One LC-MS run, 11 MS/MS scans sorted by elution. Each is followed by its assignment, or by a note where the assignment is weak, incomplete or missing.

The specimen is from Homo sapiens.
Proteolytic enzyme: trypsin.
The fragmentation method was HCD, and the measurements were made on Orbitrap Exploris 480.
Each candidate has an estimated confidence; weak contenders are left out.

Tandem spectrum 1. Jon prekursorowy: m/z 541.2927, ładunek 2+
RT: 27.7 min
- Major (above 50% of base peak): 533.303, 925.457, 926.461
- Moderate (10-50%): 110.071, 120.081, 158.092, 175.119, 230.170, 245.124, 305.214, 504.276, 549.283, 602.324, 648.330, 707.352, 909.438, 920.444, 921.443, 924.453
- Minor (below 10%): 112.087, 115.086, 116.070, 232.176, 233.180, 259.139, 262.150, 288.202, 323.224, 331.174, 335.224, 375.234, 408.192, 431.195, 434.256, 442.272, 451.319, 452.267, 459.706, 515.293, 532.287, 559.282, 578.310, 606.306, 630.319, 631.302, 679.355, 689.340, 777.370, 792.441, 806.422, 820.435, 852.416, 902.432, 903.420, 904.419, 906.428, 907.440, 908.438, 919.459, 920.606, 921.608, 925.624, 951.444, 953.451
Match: (+304.21)-EN(+0.98)GTISR, 0.50 / (+304.21)-EN(+0.98)GTLSR, 0.50
The sequence fits with Ile and with Leu.
Fragment ions (top candidate): 175.119: y1 | 262.150: y2 | 375.234: y3 | 533.303: y5 | 648.330: y6 | 434.256: b1 | 549.283: b2 | 606.306: b3 | 707.352: b4 | 820.435: b5 | 158.092: y1-NH3 | 245.124: y2-NH3 | 515.293: y5-H2O | 630.319: y6-H2O | 631.302: y6-NH3 | 689.340: b4-H2O | 578.310: a3 | 679.355: a4 | 792.441: a5 | 532.287: parent-H2O++ | 112.087: immonium R-NH3 | 305.214: intact tag

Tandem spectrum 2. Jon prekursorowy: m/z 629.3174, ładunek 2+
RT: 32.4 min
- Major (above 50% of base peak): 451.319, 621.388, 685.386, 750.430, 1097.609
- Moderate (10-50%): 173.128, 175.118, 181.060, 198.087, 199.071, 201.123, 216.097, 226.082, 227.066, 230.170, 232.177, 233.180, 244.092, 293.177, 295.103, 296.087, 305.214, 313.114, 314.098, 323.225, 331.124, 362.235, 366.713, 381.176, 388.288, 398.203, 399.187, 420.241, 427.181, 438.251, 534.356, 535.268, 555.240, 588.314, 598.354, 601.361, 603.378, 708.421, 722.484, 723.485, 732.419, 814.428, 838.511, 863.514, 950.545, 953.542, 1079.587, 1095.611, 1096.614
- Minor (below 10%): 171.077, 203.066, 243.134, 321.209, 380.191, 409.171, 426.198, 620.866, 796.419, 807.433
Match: QDSLESM(+15.99)K(+304.21), 0.99
Fragment ions: 451.319: y1 | 598.354: y2 | 685.386: y3 | 814.428: y4 | 244.092: b2 | 331.124: b3 | 534.356: y2-CH4SO | 621.388: y3-CH4SO | 750.430: y4-CH4SO | 796.419: y4-H2O | 863.514: y5-CH4SO | 950.545: y6-CH4SO | 226.082: b2-H2O | 227.066: b2-NH3 | 313.114: b3-H2O | 314.098: b3-NH3 | 426.198: b4-H2O | 427.181: b4-NH3 | 555.240: b5-H2O | 216.097: a2 | 305.214: intact tag

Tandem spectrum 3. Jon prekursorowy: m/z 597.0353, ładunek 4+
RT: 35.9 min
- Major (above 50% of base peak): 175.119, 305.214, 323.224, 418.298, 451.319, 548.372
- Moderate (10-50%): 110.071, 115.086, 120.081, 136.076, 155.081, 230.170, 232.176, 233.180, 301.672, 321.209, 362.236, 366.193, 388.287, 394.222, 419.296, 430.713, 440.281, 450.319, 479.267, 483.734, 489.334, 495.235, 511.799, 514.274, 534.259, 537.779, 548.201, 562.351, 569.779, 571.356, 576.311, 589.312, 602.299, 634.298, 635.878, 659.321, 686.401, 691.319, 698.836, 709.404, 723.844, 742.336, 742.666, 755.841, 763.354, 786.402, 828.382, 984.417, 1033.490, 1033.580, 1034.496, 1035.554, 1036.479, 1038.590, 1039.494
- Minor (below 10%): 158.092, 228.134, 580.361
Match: (+304.21)-IAYQRN(+0.98)DDDEEEAARER, 0.50 / (+304.21)-IAYQ(+0.98)RNDDDEEEAARER, 0.35 / another sequence or form, 0.15
The doubt is over which residue is modified.
Fragment ions (top candidate): 175.119: y1 | 301.672: y5++ | 366.193: y6++ | 430.713: y7++ | 495.235: y8++ | 984.417: y16++ | 418.298: b1 | 489.334: b2 | 698.836: b9++ | 763.354: b10++ | 158.092: y1-NH3 | 514.274: y4-NH3 | 1033.580: b6-H2O | 136.076: immonium Y | 305.214: intact tag

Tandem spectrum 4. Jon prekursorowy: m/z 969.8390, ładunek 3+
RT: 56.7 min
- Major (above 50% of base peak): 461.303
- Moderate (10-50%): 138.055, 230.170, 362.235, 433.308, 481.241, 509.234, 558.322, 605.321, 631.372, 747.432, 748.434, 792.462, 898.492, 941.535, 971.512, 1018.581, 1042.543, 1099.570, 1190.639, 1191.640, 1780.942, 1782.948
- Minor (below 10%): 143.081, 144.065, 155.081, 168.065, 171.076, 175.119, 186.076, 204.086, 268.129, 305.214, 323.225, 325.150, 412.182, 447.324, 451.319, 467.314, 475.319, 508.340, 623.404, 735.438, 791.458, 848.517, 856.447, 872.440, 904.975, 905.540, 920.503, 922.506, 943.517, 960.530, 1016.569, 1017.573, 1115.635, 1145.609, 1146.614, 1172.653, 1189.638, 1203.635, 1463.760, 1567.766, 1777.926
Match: (+304.21)-GEGGPP(+15.99)GVAGPP(+15.99)GGSGPAGPP(+15.99)GP(+15.99)QGVK(+304.21), 0.70 / another sequence or form, 0.30
Fragment ions: 451.319: y1 | 848.517: y5 | 905.540: y6 | 1018.581: y7 | 1115.635: y8 | 558.322: y8++ | 1172.653: y9 | 856.447: y16++ | 904.975: y17++ | 362.235: b1 | 605.321: b4 | 872.440: b7 | 971.512: b8 | 1042.543: b9 | 1099.570: b10 | 1567.766: b16 | 433.308: y1-H2O | 943.517: a8 | 268.129: internal GPP(+15.99) | 325.150: internal GGPP(+15.99) | 412.182: internal P(+15.99)GP(+15.99)Q | 509.234: internal PP(+15.99)GP(+15.99)Q | 305.214: intact tag

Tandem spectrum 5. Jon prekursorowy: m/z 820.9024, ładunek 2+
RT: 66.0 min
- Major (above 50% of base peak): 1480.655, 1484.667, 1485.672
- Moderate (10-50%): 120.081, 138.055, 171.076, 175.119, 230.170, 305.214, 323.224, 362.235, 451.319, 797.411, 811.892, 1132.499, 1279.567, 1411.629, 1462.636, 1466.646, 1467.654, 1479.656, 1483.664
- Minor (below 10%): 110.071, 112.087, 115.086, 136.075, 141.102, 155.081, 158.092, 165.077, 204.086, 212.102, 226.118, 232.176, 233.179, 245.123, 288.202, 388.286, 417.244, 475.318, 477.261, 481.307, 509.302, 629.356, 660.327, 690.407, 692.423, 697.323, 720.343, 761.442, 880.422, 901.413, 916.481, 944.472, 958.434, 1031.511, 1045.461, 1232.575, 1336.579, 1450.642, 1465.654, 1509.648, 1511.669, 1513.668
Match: (+304.21)-GFSSGGFSGGSFSR, 0.99
Fragment ions: 175.119: y1 | 697.323: y7 | 901.413: y9 | 958.434: y10 | 1045.461: y11 | 1132.499: y12 | 1279.567: y13 | 362.235: b1 | 509.302: b2 | 797.411: b6 | 944.472: b7 | 1031.511: b8 | 1232.575: b11 | 158.092: y1-NH3 | 245.123: y2-NH3 | 481.307: a2 | 916.481: a7 | 811.892: parent-H2O++ | 112.087: immonium R-NH3 | 120.081: immonium F | 305.214: intact tag

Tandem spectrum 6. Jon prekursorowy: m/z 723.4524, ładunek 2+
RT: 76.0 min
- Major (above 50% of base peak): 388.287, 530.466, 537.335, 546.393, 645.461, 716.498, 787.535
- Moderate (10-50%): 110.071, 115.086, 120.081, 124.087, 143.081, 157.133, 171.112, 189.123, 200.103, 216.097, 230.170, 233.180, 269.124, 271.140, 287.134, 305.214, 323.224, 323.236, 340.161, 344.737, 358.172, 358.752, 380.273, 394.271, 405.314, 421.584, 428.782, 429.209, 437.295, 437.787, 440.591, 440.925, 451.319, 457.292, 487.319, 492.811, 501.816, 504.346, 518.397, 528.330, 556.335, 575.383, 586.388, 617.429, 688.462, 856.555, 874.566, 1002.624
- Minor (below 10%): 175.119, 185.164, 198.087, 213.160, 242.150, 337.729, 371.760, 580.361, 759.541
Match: K(+304.21)LVAASQAALGL, 0.90
Fragment ions: 189.123: y2 | 546.393: b2 | 645.461: b3 | 716.498: b4 | 787.535: b5 | 874.566: b6 | 437.787: b6++ | 1002.624: b7 | 501.816: b7++ | 537.335: b8++ | 171.112: y2-H2O | 856.555: b6-H2O | 428.782: b6-H2O++ | 492.811: b7-H2O++ | 528.330: b8-H2O++ | 405.314: a1 | 518.397: a2 | 759.541: a5 | 242.150: internal VAA | 269.124: internal ASQ-H2O | 271.140: internal QAA | 287.134: internal ASQ | 358.172: internal AASQ | 305.214: intact tag

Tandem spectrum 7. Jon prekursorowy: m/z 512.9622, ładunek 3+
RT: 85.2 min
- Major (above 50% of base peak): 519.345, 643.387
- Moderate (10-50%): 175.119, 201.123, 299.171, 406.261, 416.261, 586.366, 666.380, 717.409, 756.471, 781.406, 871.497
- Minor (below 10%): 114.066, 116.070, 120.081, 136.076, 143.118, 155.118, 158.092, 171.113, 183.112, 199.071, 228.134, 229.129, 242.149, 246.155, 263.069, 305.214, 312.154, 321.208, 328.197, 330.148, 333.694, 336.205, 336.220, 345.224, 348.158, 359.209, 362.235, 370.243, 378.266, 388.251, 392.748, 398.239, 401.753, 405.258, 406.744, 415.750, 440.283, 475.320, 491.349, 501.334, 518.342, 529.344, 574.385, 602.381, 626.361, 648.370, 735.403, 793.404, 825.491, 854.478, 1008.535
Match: (+304.21)-TLM(+15.99)N(+0.98)LGGLAVAR, 0.99
Fragment ions: 175.119: y1 | 246.155: y2 | 345.224: y3 | 416.261: y4 | 529.344: y5 | 586.366: y6 | 643.387: y7 | 756.471: y8 | 871.497: y9 | 406.261: b1 | 519.345: b2 | 666.380: b3 | 781.406: b4 | 1008.535: b7 | 158.092: y1-NH3 | 229.129: y2-NH3 | 328.197: y3-NH3 | 626.361: y7-NH3 | 854.478: y9-NH3 | 501.334: b2-H2O | 602.381: b3-CH4SO | 648.370: b3-H2O | 717.409: b4-CH4SO | 378.266: a1 | 491.349: a2 | 143.118: internal LG-CO | 171.113: internal LG | 228.134: internal LGG | 242.149: internal GLA | 263.069: internal M(+15.99)N(+0.98) | 299.171: internal GGLA | 305.214: intact tag

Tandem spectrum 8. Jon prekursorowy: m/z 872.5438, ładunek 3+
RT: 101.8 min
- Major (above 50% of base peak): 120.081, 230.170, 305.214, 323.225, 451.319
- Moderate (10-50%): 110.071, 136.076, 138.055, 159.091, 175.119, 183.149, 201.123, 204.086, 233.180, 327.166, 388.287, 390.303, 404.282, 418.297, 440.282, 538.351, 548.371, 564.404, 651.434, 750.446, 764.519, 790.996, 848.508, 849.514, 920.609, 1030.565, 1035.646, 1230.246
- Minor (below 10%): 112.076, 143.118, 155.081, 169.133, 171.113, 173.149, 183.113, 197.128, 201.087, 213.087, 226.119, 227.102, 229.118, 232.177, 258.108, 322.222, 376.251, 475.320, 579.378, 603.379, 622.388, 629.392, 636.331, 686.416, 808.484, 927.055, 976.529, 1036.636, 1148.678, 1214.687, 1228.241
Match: (+304.21)-LGFQVWLK(+304.21)N(+0.98)GVILSK(+304.21), 0.90
Fragment ions: 451.319: y1 | 538.351: y2 | 651.434: y3 | 764.519: y4 | 920.609: y6 | 418.297: b1 | 475.320: b2 | 622.388: b3 | 750.446: b4 | 849.514: b5 | 1148.678: b7 | 790.996: b8++ | 848.508: b9++ | 390.303: a1 | 120.081: immonium F | 159.091: immonium W | 305.214: intact tag

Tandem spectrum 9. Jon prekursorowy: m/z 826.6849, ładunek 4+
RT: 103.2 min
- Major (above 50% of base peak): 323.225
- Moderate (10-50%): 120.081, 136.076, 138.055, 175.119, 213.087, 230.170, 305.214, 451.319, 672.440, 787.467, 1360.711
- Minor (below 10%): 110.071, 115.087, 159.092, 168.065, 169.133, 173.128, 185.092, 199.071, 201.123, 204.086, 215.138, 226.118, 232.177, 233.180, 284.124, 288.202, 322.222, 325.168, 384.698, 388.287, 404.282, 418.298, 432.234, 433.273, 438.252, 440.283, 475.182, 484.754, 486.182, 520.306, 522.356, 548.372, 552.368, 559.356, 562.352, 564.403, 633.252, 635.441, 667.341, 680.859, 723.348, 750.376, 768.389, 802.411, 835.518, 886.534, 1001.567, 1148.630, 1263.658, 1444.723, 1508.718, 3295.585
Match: (+304.21)-YNRQSMTLSSEVQIPDFDVDLGTILR at M+2, 0.90
Fragment ions: 175.119: y1 | 288.202: y2 | 559.356: y5 | 672.440: y6 | 787.467: y7 | 886.534: y8 | 1001.567: y9 | 1148.630: y10 | 1263.658: y11 | 1360.711: y12 | 680.859: y12++ | 440.283: a1 | 475.182: internal PDFD | 120.081: immonium F | 136.076: immonium Y | 305.214: intact tag

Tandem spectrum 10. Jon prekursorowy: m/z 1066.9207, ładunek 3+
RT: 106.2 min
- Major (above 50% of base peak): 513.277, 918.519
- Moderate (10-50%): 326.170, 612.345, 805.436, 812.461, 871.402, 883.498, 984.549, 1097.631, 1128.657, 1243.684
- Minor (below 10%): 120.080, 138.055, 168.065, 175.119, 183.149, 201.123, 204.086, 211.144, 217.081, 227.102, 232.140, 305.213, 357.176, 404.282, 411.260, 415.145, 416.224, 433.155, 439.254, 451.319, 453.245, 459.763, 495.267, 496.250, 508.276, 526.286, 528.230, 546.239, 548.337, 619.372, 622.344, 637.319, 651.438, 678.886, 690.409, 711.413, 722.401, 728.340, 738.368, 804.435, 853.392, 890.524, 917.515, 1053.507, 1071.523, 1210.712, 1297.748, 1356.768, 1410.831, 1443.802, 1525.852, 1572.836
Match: (+304.21)-VGSAADIPIN(+0.98)ISETDLSLLTATVVPPSGR, 0.99
Fragment ions: 175.119: y1 | 232.140: y2 | 416.224: y4 | 513.277: y5 | 612.345: y6 | 711.413: y7 | 812.461: y8 | 883.498: y9 | 984.549: y10 | 1097.631: y11 | 1210.712: y12 | 1297.748: y13 | 1410.831: y14 | 1525.852: y15 | 404.282: b1 | 548.337: b3 | 619.372: b4 | 690.409: b5 | 805.436: b6 | 918.519: b7 | 1128.657: b9 | 1243.684: b10 | 1356.768: b11 | 1443.802: b12 | 1572.836: b13 | 495.267: y5-H2O | 496.250: y5-NH3 | 890.524: a7 | 183.149: internal IP-CO | 201.123: internal IS | 211.144: internal IP | 217.081: internal SE | 326.170: internal DIP | 433.155: internal SETD | 439.254: internal DIPI | 526.286: internal PIN(+0.98)IS | 305.213: intact tag

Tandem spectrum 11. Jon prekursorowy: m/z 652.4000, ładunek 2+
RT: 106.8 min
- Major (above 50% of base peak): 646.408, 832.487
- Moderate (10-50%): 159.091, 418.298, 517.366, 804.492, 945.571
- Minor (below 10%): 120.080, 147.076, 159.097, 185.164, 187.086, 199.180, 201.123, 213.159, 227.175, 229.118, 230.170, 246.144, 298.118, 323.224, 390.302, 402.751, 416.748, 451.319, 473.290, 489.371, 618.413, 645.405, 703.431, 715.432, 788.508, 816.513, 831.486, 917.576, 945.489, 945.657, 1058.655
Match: (+304.21)-LVEWIIVQ, 0.99
Fragment ions: 147.076: y1 | 246.144: y2 | 418.298: b1 | 517.366: b2 | 646.408: b3 | 832.487: b4 | 945.571: b5 | 1058.655: b6 | 229.118: y2-NH3 | 390.302: a1 | 489.371: a2 | 618.413: a3 | 804.492: a4 | 917.576: a5 | 185.164: internal IV-CO | 199.180: internal II-CO | 213.159: internal IV | 227.175: internal II | 159.091: immonium W